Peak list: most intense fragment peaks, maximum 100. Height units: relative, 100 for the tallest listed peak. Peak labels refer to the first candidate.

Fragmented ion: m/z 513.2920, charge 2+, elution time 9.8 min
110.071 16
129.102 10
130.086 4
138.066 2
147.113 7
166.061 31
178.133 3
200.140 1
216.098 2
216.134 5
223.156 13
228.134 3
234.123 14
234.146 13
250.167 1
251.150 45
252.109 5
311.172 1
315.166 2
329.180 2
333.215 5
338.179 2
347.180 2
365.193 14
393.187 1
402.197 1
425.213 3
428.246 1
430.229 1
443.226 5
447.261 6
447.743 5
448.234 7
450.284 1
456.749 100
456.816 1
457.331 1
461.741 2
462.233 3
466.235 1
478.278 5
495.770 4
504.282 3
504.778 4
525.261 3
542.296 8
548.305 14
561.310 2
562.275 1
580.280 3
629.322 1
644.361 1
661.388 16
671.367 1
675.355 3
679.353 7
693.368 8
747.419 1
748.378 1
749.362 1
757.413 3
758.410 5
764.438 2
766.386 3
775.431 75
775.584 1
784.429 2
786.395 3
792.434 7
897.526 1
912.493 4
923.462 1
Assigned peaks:
m/z 147.113: y1 +K
m/z 234.146: y2 +S
m/z 333.215: y3 +V
m/z 775.431: y8
m/z 912.493: y9 +H
m/z 456.749: y9(2+)
m/z 251.150: b2 +IH
m/z 693.368: b7
m/z 792.434: b8 +V
m/z 129.102: y1-H2O
m/z 130.086: y1-NH3
m/z 216.134: y2-H2O
m/z 758.410: y8-NH3
m/z 447.743: y9-H2O(2+)
m/z 448.234: y9-NH3(2+)
m/z 675.355: b7-H2O
m/z 338.179: b7-H2O(2+)
m/z 223.156: a2
m/z 764.438: a8
m/z 504.282: prec-H2O(2+)
m/z 504.778: prec-NH3(2+)
m/z 200.140: int(QV-CO)
m/z 228.134: int(QV)
m/z 315.166: int(QVS)
m/z 110.071: immonium H
Candidate sequences:
  IHLGSGQVSK - 0.98
Modified residues: none; Molecular formula: C44H76N14O14; Monoisotopic mass: 1024.5665 Da; Mass error: +2.8 ppm; Explained intensity: 65%; Source protein: Conserved protein, with weak BamHI domain (Celly_2096, F0REE2); Residues: 1597-1606; Species: Cellulophaga lytica; Neutral mass: 1024.569 Da; Stretches of unproven order: L3-Q7

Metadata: The study's record names Cellulophaga lytica and Pseudosulfitobacter pseudonitzschiae. Sample conditions: material: cells from agar colonies; medium: RMAR agar (1.2% agar). The proteins underwent trypsin digestion. Acquisition: HCD on Orbitrap Exploris 480.